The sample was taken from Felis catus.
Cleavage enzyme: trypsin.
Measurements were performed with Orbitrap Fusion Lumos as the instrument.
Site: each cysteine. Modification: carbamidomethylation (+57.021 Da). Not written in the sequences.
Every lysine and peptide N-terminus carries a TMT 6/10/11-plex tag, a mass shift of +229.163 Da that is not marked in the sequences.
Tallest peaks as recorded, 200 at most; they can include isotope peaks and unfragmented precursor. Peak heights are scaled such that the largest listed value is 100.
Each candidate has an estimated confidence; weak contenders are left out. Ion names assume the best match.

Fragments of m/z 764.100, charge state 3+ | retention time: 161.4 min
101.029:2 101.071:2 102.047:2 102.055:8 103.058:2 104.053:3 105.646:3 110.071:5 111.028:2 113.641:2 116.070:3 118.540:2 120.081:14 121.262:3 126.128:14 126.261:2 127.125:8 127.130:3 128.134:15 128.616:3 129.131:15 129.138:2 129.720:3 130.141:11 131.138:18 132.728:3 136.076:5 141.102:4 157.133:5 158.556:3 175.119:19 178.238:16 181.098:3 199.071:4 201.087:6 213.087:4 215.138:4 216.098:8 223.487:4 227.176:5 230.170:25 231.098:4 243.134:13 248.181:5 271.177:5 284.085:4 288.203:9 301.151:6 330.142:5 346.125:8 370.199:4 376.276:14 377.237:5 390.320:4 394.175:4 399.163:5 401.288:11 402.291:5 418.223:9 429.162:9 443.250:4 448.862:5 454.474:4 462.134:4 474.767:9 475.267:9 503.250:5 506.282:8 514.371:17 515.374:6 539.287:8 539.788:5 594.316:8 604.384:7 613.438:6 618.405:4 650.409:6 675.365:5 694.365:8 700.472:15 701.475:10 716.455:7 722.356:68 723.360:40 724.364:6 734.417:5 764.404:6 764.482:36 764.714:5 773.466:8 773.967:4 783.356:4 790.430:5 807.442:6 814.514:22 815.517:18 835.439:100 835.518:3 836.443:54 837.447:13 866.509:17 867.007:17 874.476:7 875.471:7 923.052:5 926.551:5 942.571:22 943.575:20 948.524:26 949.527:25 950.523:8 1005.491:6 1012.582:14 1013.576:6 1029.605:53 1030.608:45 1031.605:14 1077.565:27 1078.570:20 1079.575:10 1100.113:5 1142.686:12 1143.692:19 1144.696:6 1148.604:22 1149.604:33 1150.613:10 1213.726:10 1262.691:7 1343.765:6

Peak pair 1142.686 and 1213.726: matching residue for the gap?
It works out to 71.040, which fits alanine (A) (residue mass 71.037).

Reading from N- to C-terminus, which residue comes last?
Arginine [R].

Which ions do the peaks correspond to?
101.07: Imm-Q; 102.06: Imm-E; 103.06: Imm-E isotope; 120.08: Imm-F; 126.13: tag reporter; 127.13: tag reporter; 127.13: tag reporter; 128.13: tag reporter; 129.13: tag reporter; 129.14: tag reporter; 130.14: tag reporter; 131.14: tag reporter; 175.12: y1; 201.09: int(EA); 215.14: int(EI-CO); 216.10: int(SQ); 227.18: int(IL); 230.17: tag ion; 243.13: int(EI); 271.18: y2-NH3; 288.20: y2; 301.15: int(NSV); 330.14: int(SQN); 346.13: int(ESE); 377.24: b1; 401.29: y3; 402.29: y3 isotope; 443.25: int(SEIL); 506.28: b2; 514.37: y4; 515.37: y4 isotope; 613.44: y5; 694.37: a4; 700.47: y6; 701.48: y6 isotope; 722.36: b4; 723.36: b4 isotope; 724.36: b4 2nd isotope; 807.44: a5; 814.51: y7; 815.52: y7 isotope; 835.44: b5; 836.44: b5 isotope; 837.45: b5 2nd isotope; 942.57: y8; 943.58: y8 isotope; 948.52: b6; 949.53: b6 isotope; 950.52: b6 2nd isotope; 1012.58: y9-NH3; 1013.58: y9-NH3 isotope; 1029.61: y9; 1030.61: y9 isotope; 1031.61: y9 2nd isotope; 1077.57: b7; 1078.57: b7 isotope; 1079.58: b7 2nd isotope; 1142.69: y10; 1148.60: b8; 1213.73: y11

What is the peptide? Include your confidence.
FESEILEAISQNSVIIIR
Certainty: almost certain

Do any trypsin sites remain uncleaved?
Missed sites: 0.

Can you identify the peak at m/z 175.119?
m/z 175.119 is y1: the last residue (R), charge 1+.

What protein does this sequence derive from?
RNA helicase (DHX9, A0ABI7WE28), residues 394 to 411.

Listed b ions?
b1, b2, b4, b5, b6, b7 and b8.